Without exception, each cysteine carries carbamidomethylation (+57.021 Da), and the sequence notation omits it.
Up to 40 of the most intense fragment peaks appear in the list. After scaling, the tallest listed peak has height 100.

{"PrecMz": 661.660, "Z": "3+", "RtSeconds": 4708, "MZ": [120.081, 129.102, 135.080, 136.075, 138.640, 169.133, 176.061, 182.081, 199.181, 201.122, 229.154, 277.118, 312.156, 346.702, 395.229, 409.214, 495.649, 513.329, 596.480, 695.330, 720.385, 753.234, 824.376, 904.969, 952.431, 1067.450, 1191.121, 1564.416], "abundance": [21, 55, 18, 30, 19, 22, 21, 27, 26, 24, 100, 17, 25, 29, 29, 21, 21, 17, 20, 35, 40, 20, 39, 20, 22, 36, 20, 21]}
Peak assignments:
136.08 Y immonium
182.08 y1
201.12 b2
695.33 y5
720.39 b6
824.38 y6
952.43 y7
1067.45 y8
Best match: LSKDYIPVDQEELRDY (confidence 0.90)
Calculated mass: 1981.9633 Da; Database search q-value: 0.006; From protein: Cytoplasmic dynein 1 heavy chain 1 (DYNC1H1, Q14204); Species: Homo sapiens; Precursor neutral mass: 1981.958 Da; Order not shown by the fragments: L1-S2, K3-I6, P7-V8, E12-D15

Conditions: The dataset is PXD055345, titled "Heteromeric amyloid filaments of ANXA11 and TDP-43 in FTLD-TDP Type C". organism=Homo sapiens. Sample conditions: material: prefrontal cortex, sarkosyl-insoluble filament extract; clinical group: FTLD-TDP type C; extract: sarkosyl-insoluble, chymotrypsin digest; fraction: 5. Proteins were subjected to digestion with chymotrypsin. The instrument in this experiment was Q Exactive Plus; ions were fragmented by HCD.